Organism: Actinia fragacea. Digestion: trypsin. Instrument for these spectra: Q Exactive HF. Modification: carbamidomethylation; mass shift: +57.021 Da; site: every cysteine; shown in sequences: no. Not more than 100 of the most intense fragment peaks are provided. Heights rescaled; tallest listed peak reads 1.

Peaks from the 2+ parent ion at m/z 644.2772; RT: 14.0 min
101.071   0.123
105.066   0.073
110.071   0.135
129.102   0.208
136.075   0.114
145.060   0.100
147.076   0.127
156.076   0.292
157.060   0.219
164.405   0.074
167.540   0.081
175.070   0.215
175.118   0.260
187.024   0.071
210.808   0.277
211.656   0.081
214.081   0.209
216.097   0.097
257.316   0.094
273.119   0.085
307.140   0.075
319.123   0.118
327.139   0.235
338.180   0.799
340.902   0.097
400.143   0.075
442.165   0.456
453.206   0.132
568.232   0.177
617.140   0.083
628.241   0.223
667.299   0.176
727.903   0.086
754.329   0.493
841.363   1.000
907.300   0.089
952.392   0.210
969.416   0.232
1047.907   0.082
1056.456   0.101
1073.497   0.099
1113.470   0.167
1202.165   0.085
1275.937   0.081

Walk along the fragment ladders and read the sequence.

The precursor appears at m/z 644.2772 with charge 2+; its neutral mass is 1286.540 Da.

Beginning at water plus a proton (19.018), read the y ions from the C-terminus:
y1 175.118: +156.100 = R
y2 338.180: +163.062 = Y
y3 453.206: +115.026 = D
y4 568.232: +115.026 = D
y5 667.299: +99.067 = V
y6 754.329: +87.030 = S
y7 841.363: +87.034 = S
y8 969.416: +128.053 = Q
y9 1056.456: +87.040 = S
y10 1113.470: +57.014 = G
Difference between MH+ and the last y ion: 174.08 = tentatively S + S

The b ladder begins at 1.007 (a proton) and is read from the N-terminus:
b2 175.070: +174.063 = tentatively S + S
b4 319.123: +144.053 = a gap consistent with G + S

These singly charged ions give only part of the sequence: <gap 174.063>GSQSSVDDYR.

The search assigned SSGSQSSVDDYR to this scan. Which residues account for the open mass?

SS weighs 174.064, for the gap of 174.063.
The peptide's calculated mass is 1286.537 Da.

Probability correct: 0.99
Assigned peaks: 841.36 y7+; 338.18 y2+; 754.33 y6+; 175.12 y1+; 969.42 y8+; 157.06 b2-H2O+; 175.07 b2+; 952.39 y8-NH3+; 214.08 b3-H2O+; 568.23 y4+; 667.30 y5+; 1113.47 y10+; 453.21 y3+; 147.08 a2+; 101.07 imm(Q); 319.12 b4+; 136.08 imm(Y); 1056.46 y9+; 145.06 internal SG; 216.10 internal SQ; 273.12 internal GSQ